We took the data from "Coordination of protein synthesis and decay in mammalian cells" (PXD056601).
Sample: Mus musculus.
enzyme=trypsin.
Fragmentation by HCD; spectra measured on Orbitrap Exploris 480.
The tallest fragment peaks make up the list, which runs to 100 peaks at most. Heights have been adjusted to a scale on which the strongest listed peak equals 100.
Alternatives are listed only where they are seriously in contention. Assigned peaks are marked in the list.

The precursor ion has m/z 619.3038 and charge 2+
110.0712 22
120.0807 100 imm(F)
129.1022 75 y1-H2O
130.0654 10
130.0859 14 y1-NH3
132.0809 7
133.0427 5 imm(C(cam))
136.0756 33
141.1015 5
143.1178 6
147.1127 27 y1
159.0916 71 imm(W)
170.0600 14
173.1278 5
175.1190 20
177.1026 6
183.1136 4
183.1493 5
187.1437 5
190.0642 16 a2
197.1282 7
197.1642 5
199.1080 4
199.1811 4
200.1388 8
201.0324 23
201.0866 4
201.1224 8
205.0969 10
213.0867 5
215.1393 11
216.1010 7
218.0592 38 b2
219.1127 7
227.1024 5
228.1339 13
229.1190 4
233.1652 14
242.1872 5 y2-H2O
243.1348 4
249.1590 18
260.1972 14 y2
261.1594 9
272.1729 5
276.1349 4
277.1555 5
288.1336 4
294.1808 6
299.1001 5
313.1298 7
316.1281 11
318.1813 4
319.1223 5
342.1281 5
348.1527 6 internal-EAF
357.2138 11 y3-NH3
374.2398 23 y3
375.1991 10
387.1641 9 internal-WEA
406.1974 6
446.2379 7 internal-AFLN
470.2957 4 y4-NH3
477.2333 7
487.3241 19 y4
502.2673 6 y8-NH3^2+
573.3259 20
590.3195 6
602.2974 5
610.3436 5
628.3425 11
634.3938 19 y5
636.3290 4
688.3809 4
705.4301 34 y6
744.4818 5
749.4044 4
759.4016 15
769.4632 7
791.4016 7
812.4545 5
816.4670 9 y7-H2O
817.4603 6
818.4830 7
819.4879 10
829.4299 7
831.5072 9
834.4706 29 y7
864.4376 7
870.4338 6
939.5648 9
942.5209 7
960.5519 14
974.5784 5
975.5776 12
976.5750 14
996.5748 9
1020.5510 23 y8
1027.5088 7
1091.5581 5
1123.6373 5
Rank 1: GC[Carbamidomethyl]WEAFLNLK (99%)
Formula: C57H84N14O15S; Theoretical neutral mass: 1236.5961 Da; Mass error: -2.5 ppm; Bonds covered: 8 of 9; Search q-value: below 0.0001; Species: Mus musculus; Neutral mass: 1236.593 Da; Order not fixed by the main ion series: G1-C2
Probably mixed in: YIESPVLFLR, charge 2, m/z 618.85; its peaks: 175.1190 is y1, 277.1555 is b2, 406.1974 is b3, 744.4818 is y6, 831.5072 is y7, 960.5519 is y8